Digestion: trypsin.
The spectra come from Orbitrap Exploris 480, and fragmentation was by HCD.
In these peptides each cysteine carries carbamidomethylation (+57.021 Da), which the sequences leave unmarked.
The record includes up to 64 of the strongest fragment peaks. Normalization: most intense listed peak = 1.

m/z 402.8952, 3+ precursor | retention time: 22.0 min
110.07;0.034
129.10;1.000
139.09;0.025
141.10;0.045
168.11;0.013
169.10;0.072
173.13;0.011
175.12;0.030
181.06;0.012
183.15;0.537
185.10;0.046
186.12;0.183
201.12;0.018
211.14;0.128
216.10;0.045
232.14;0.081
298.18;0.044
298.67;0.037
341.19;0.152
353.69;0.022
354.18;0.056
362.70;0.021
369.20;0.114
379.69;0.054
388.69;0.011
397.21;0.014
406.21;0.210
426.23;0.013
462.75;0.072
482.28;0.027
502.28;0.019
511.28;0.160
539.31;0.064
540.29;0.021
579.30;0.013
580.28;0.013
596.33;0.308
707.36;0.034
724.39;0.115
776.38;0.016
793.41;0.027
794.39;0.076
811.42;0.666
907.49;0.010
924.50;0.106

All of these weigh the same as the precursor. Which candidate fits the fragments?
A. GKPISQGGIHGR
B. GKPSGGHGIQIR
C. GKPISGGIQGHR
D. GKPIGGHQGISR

GKPISQGGIHGR, listed as A. b and y ions matched to peaks: 16 for A, 5 for B, 11 for C and 7 for D.

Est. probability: 0.99
Peak annotations: y8+ at 811.42; internal-PI-CO at 183.15; y6+ at 596.33; y8++ at 406.21; b2+ at 186.12; y10++ at 511.28; y10+++ at 341.19; internal-PI at 211.14; y7+ at 724.39; y3+ at 369.20; y9+ at 924.50; y2+ at 232.14; y8-NH3+ at 794.39; b2-NH3+ at 169.10; y9++ at 462.75; y5+ at 539.31; y7-NH3++ at 354.18; y3++ at 185.10; internal-SQ at 216.10; internal-PIS at 298.18; y6++ at 298.67; Imm-H at 110.07; y7-NH3+ at 707.36; y1+ at 175.12; y4+ at 482.28; y8-H2O+ at 793.41; y7++ at 362.70; y10-H2O++ at 502.28; internal-IS at 201.12; internal-PISQ at 426.23; y6-NH3+ at 579.30; b2-H2O+ at 168.11; internal-IS-CO at 173.13